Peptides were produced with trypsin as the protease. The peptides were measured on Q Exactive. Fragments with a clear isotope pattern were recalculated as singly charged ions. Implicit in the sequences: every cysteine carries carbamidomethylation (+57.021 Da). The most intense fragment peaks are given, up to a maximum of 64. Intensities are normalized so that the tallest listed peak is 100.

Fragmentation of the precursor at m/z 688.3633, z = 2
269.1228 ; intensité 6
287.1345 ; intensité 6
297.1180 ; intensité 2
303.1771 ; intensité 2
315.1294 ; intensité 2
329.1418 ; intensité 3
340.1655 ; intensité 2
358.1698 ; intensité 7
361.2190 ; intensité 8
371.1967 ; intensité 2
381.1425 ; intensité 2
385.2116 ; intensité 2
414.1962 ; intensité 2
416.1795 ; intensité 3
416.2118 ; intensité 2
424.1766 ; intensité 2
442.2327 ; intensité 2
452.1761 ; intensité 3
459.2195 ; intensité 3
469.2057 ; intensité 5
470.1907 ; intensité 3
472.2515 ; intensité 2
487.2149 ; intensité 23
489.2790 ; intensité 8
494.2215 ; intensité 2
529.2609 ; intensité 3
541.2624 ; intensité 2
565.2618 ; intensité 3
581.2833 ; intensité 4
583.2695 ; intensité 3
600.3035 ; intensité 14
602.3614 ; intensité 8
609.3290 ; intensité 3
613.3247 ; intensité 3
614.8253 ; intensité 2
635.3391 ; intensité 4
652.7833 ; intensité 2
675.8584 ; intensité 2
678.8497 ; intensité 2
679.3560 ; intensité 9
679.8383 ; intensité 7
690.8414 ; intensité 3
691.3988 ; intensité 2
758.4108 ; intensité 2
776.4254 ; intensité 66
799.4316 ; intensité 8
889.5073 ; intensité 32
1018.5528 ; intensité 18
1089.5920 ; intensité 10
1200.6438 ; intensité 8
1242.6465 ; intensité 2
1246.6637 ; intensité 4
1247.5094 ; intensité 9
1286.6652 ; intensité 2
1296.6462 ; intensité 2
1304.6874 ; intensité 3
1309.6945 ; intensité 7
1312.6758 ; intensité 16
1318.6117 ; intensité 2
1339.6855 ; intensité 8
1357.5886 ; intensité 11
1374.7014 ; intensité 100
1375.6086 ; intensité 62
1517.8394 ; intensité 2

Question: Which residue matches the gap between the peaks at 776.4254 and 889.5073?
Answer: The difference is 113.0819, which corresponds to leucine or isoleucine (L/I), residue mass 113.0841.

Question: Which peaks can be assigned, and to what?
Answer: 361.2190 (y3), 489.2790 (y4), 602.3614 (y5), 776.4254 (y7), 889.5073 (y8), 1018.5528 (y9), 1089.5920 (y10), 609.3290 (y11++), 1304.6874 (y12), 287.1345 (b3), 358.1698 (b4), 487.2149 (b5), 600.3035 (b6), 472.2515 (y4-NH3), 758.4108 (y7-H2O), 1286.6652 (y12-H2O), 269.1228 (b3-H2O), 340.1655 (b4-H2O), 469.2057 (b5-H2O), 470.1907 (b5-NH3), 583.2695 (b6-NH3), 459.2195 (a5), 679.3560 (p-H2O++), 416.1795 (internal-SQAE), 416.2118 (internal-SSLQ), 442.2327 (internal-QAEI)

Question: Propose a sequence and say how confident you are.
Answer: ASQAEISSLQSVR
Probability correct: 99%
Lower-ranked matches: nothing close

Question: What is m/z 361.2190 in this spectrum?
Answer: m/z 361.2190 is assigned as y3, that is, the last 3 residues (SVR), charge 1+.

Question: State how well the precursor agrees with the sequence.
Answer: Theoretical m/z = 688.3624, thus error = +1.3 ppm.

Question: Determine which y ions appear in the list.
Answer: y3, y4, y5, y7, y8, y9, y10, y11 and y12.

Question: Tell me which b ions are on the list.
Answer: b3, b4, b5 and b6.